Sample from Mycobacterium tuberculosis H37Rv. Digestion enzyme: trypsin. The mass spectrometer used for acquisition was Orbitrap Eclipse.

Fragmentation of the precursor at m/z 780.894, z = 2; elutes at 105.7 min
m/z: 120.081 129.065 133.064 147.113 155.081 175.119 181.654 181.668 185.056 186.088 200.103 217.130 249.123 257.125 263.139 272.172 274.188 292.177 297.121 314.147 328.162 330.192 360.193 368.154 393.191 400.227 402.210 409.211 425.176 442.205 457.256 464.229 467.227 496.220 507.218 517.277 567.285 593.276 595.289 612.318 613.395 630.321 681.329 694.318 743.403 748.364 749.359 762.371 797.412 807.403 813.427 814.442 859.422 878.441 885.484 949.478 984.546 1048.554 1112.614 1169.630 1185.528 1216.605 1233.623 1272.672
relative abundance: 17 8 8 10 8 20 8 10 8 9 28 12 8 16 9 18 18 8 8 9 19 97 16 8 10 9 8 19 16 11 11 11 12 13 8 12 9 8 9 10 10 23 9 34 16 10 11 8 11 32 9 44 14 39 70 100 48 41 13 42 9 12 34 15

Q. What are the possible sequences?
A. AGAQGQVAAITEAAM[Oxidation]R - 99%

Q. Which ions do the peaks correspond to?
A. 949.478 y9; 885.484 y9-CH4SO; 984.546 y10-CH4SO; 814.442 y8-CH4SO; 1169.630 y12-CH4SO; 1048.554 y10; 878.441 y8; 694.318 y6; 1233.623 y12; 807.403 y7; 200.103 b3; 630.321 y6-CH4SO; 175.119 y1; 328.162 b4; 743.403 y7-CH4SO; 257.125 int GAQ; 496.220 b6-NH3; 1112.614 y11-CH4SO; 1216.605 y12-NH3; 464.229 y4; 393.191 y3; 314.147 int QGQ; 400.227 y4-CH4SO; 595.289 b7-NH3; 129.065 b2; 593.276 y5; 368.154 b5-NH3

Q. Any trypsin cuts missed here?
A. The peptide contains none.